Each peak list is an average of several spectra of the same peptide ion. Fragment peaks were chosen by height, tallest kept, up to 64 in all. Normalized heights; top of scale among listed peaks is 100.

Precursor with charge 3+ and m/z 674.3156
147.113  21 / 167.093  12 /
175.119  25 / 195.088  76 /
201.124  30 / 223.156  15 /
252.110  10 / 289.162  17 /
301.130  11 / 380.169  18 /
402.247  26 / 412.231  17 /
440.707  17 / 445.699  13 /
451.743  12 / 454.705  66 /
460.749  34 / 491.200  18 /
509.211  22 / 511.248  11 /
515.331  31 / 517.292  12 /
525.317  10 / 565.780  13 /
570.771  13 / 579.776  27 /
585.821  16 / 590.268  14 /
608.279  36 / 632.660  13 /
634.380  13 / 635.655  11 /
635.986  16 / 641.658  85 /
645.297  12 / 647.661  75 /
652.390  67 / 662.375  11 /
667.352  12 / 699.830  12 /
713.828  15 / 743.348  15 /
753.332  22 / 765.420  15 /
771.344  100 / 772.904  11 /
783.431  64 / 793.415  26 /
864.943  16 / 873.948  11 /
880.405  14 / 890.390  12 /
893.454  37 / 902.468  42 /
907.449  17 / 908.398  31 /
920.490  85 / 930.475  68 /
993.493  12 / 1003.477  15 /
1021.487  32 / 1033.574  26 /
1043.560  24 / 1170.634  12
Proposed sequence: HGGQEVYH[Phospho]IHMHLLGGR
Posterior probability: 0.99
PTMs: phosphorylation on H8
Elemental formula: C85H130N29O25PS
Bond coverage: 14 of 16
Assigned peaks: 167.093 a2; 175.119 y1; 195.088 b2; 252.110 b3; 289.162 y3; 380.169 b4; 402.247 y4; 460.749 y8^2+; 491.200 b5-18; 509.211 b5; 515.331 y5; 517.292 y9^2+; 590.268 b6-18; 608.279 b6; 641.658 prec-98^3+; 652.390 y6; 743.348 a7; 753.332 b7-18; 771.344 b7; 783.431 y7; 920.490 y8; 1033.574 y9

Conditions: Sample from Escherichia coli. Fragmentation method: HCD.